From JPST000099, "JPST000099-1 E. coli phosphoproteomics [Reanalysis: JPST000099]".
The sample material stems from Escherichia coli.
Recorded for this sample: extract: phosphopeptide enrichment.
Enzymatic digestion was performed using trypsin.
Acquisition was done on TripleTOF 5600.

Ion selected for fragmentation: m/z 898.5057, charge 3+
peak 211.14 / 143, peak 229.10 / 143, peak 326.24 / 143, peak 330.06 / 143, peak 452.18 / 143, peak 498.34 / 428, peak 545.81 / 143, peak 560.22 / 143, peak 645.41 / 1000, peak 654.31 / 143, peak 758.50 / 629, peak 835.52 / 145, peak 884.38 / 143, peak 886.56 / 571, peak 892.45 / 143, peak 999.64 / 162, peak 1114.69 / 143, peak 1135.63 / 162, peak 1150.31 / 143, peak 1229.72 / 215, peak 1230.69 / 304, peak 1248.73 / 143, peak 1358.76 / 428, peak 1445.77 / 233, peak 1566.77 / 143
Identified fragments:
  498.34 y4
  645.41 y5
  758.50 y6
  886.56 y7
  999.64 y8
  1445.77 y12
  326.24 b3
  835.52 b8
  1135.63 b11
  1248.73 b12
  211.14 internal PL
Possible identities:
  LIVKPNAVNGELSEDDIQLFPLLR (highly likely, 90%)
Theoretical neutral mass: 2692.4800 Da | Explained intensity: 60% | Backbone bonds with an ion: 9 of 23 | Protein match: Glutaredoxin 2 (grxB, P0AC61) | Taxon: Escherichia coli